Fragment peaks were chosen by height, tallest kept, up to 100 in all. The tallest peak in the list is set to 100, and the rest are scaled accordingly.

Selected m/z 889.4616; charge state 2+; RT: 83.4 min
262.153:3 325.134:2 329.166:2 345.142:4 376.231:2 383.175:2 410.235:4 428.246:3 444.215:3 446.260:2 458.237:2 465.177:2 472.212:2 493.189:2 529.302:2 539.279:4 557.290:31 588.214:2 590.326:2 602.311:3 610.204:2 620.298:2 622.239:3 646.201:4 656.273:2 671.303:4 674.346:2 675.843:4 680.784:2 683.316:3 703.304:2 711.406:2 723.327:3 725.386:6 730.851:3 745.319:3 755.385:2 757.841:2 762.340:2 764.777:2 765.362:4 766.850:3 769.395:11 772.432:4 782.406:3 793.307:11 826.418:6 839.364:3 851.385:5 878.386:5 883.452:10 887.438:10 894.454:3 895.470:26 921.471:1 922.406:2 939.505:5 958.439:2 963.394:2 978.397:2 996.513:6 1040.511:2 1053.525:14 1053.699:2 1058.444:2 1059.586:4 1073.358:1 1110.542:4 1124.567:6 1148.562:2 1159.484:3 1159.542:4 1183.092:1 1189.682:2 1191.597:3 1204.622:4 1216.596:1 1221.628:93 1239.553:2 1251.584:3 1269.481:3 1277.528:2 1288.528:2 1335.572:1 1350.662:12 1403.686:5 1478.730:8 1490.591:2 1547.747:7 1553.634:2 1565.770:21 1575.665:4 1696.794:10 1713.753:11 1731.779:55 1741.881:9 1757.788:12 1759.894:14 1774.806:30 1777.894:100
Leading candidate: IVSQEPAGTP[+15.9949]M[+15.9949]FLLSR
Posterior probability: 70%
Explained peaks:
| m/z | ion |
|---|---|
| 262.153 | y2 |
| 895.470 | y7 |
| 1053.525 | y9 |
| 1124.567 | y10 |
| 1221.628 | y11 |
| 1350.662 | y12 |
| 675.843 | y12++ |
| 1478.730 | y13 |
| 1565.770 | y14 |
| 428.246 | b4 |
| 557.290 | b5 |
| 725.386 | b7 |
| 782.406 | b8 |
| 883.452 | b9 |
| 996.513 | b10 |
| 1403.686 | b13 |
| 1204.622 | y11-NH3 |
| 602.311 | y11-H2O++ |
| 730.851 | y13-H2O++ |
| 1547.747 | y14-H2O |
| 410.235 | b4-H2O |
| 539.279 | b5-H2O |
| 345.142 | int SQE |

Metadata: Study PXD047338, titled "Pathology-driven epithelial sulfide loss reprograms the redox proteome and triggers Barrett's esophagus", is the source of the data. The sample was taken from Homo sapiens. The sample: material: esophageal biopsy. Cleavage enzyme: trypsin. Recorded on timsTOF Pro 2.